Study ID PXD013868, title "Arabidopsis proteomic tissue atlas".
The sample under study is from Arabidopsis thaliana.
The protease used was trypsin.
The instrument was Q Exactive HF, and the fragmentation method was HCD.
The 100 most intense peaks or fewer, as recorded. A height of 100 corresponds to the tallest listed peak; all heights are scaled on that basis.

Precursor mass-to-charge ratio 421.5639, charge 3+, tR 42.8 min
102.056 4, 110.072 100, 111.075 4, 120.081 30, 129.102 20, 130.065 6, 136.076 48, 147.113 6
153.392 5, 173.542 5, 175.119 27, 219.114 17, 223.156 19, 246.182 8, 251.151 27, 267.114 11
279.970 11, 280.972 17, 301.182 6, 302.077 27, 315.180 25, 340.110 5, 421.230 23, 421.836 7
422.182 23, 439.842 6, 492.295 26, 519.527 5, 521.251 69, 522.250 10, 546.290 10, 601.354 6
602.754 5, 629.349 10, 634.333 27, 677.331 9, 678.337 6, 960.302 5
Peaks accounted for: H immonium at 110.072; y4 at 521.251; b2 at 251.151; y1 at 175.119; y5 at 634.333; b4 at 492.295; b5^2 at 315.180; a2 at 223.156; b5 at 629.349; y4 M+1 at 522.250; a5 at 601.354; H immonium M+1 at 111.075
Proposed peptides:
  HLLQHIVSC(+57.02)R: 0.98
Mods: carbamidomethylation on C9 | Elemental formula: C54H91N19O14S | Monoisotopic mass: 1261.6714 Da | Residues whose order the peaks leave open: H1-L2, L3-Q4, V7-C9